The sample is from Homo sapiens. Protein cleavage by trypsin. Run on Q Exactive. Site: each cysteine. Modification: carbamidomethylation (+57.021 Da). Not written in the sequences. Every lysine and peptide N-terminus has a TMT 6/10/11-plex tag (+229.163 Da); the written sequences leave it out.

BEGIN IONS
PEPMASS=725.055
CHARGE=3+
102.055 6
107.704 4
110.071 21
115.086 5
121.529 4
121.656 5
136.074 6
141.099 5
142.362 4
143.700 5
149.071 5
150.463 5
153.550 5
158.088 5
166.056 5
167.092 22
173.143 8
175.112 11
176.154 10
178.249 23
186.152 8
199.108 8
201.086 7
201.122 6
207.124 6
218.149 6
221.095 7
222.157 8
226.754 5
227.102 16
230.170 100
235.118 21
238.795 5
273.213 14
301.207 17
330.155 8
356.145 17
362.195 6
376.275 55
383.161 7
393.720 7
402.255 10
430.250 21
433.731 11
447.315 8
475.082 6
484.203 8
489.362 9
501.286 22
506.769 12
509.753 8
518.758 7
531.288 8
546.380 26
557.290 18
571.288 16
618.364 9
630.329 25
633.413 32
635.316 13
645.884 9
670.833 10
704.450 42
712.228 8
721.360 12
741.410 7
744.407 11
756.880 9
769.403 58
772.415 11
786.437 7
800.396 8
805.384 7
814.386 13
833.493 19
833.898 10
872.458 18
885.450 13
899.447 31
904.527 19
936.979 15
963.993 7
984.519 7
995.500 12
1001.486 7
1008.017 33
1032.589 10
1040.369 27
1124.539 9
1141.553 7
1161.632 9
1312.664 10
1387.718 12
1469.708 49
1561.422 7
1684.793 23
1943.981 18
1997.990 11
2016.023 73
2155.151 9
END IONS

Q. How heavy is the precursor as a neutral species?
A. 2172.143 Da, calculated as (m/z − 1.00728) × 3.

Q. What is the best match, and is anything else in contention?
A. AEAERPEEQAEASGLK 0.99

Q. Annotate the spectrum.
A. [(102.055, "E immonium"), (199.108, "internal-PE-CO"), (201.086, "internal-EA"), (227.102, "internal-PE"), (230.170, "whole tag"), (273.213, "a1+"), (301.207, "b1+"), (356.145, "internal-PEE"), (376.275, "y1+"), (393.720, "b5++"), (402.255, "a2+"), (430.250, "b2+"), (433.731, "b6-NH3++"), (484.203, "internal-PEEQ"), (489.362, "y2+"), (501.286, "b3+"), (506.769, "b7++"), (546.380, "y3+"), (571.288, "b8++"), (630.329, "b4+"), (633.413, "y4+"), (635.316, "b9++"), (670.833, "b10++"), (704.450, "y5+"), (769.403, "b5-NH3+"), (772.415, "y12++"), (786.437, "b5+"), (805.384, "b13-H2O++"), (814.386, "b13++"), (833.493, "y6+"), (833.898, "b14-H2O++"), (872.458, "y14++"), (899.447, "b15++"), (904.527, "y7+"), (936.979, "y15++"), (995.500, "b7-NH3+"), (1032.589, "y8+"), (1124.539, "b8-NH3+"), (1161.632, "y9+"), (1387.718, "y11+"), (1469.708, "b11+"), (1684.793, "b14+")]

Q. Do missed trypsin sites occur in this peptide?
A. It has none.